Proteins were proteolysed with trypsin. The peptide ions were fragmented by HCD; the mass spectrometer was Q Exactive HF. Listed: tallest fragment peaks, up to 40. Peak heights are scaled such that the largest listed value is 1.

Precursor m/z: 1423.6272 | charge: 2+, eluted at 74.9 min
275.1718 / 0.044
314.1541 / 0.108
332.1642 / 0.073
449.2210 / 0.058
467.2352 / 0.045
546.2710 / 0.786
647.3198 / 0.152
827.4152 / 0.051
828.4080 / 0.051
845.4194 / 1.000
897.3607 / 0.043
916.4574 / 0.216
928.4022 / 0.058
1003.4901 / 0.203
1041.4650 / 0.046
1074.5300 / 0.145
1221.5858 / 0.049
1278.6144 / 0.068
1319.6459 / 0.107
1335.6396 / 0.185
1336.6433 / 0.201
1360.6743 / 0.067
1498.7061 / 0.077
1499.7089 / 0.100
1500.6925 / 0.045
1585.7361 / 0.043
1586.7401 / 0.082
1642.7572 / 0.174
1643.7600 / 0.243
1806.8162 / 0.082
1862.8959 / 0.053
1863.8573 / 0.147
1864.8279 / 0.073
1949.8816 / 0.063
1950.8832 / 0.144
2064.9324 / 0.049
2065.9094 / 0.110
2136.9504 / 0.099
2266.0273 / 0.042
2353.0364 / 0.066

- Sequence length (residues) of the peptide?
  The peptide is 27 residues long.

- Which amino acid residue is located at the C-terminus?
  K, that is, lysine.

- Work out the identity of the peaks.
  y2 = 275.1718, b3-H2O = 314.1541, b3 = 332.1642, y3 = 449.2210, y4 = 546.2710, y5 = 647.3198, y7-H2O = 827.4152, y7 = 845.4194, b8 = 897.3607, y8 = 916.4574, y9 = 1003.4901, y10 = 1074.5300, y11 = 1221.5858, y12 = 1278.6144, y13 = 1335.6396, y13 isotope = 1336.6433, y14 = 1498.7061, y14 isotope = 1499.7089, y15 = 1585.7361, y15 isotope = 1586.7401, y16 = 1642.7572, y16 isotope = 1643.7600, y19 = 1949.8816, y19 isotope = 1950.8832

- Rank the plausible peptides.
  MSLYSEADSGYGSYGGFASAPTTPC[+71.0371]QK
ID confidence: 0.90

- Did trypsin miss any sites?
  No, none.

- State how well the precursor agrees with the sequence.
  +6.6 ppm, based on a calculated m/z of 1423.6178.

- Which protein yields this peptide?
  E3 ubiquitin-protein ligase TRIM9 (TRIM9, Q9C026), residues 68 to 94.